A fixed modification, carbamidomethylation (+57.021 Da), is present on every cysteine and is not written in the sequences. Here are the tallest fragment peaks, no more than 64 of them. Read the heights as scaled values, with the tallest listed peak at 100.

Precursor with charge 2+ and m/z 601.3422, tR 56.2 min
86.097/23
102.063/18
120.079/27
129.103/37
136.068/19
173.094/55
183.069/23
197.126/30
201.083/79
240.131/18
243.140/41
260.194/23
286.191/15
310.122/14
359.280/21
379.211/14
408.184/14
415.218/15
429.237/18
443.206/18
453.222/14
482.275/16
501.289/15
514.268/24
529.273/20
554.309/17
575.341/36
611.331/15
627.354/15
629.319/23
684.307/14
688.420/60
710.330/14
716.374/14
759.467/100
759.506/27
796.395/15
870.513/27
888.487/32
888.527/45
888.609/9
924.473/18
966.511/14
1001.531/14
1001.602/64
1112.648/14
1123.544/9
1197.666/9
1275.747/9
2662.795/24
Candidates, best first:
  AELEALSEVLK, 99%
Share of listed intensity explained: 42%; Bond coverage: 6 of 10; Source protein: Aminotransferase (AA977_03110, A0A1A9HE04); Residues: 183-193; Taxon: Helicobacter pylori; Observed mass: 1200.670 Da; Residues the ladder does not order: A1-E2, S7-V9, L10-K11
Marked peaks: y2 at 260.19; y5 at 575.34; y6 at 688.42; y7 at 759.47; y8 at 888.49; y9 at 1001.60; y9++ at 501.29; b2 at 201.08; b4 at 443.21; b9-H2O at 924.47; a2 at 173.09; immonium L/I at 86.10

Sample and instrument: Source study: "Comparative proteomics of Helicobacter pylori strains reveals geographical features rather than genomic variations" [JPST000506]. The sample: organism: Helicobacter pylori. The protease used was trypsin.